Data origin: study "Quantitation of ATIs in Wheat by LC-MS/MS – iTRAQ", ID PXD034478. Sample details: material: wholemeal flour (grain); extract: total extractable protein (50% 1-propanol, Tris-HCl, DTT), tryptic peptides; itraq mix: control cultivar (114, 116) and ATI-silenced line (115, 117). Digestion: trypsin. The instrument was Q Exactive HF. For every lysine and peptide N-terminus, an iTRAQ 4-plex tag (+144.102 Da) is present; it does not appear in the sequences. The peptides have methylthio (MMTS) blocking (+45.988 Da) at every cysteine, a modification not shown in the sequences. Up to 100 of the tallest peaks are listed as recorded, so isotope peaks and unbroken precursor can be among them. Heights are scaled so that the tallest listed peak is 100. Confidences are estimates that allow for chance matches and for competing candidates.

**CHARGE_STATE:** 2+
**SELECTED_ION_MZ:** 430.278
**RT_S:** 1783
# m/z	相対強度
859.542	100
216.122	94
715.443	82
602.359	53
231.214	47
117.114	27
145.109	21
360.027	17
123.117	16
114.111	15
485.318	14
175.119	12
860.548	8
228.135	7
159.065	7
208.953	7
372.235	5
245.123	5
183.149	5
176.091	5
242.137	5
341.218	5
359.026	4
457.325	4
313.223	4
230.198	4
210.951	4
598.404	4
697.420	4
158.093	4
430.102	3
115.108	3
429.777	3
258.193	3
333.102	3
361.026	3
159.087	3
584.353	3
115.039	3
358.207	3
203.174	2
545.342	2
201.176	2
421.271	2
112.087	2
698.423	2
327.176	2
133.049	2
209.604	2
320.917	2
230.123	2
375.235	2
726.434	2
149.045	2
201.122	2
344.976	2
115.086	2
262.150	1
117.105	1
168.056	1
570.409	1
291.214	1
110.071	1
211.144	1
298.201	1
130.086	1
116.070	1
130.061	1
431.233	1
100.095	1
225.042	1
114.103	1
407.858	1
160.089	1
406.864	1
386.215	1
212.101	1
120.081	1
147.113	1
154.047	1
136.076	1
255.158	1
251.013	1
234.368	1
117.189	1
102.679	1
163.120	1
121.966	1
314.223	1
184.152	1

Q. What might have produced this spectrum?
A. IGGLLSR - probable, 95%

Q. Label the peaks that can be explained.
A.
ion	m/z
precursor	859.542
y6	602.359
reporter	117.114
whole tag	145.109
reporter	114.111
b4	485.318
y1	175.119
precursor 13C	860.548
b3	372.235
y2-NH3	245.123
a4	457.325
a1	230.198
b5	598.404
y1-NH3	158.093
reporter	115.108
b1	258.193
y6-H2O	584.353
y3-NH3	358.207
y5	545.342
precursor-H2O++	421.271
imm. R-NH3	112.087
y3	375.235
y2	262.150
reporter	117.105
a5	570.409
reporter	114.103

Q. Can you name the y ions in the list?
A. y1, y2, y3, y5 and y6.

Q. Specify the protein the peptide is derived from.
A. Aldose 1-epimerase (TRITD_7Bv1G026400, A0A9R0ZU36, Triticum turgidum), residues 257 to 263; the same sequence is also encoded elsewhere (other genes: 8).

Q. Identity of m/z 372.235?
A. Identity of m/z 372.235: b3 - the first 3 residues (IGG), charge 1+.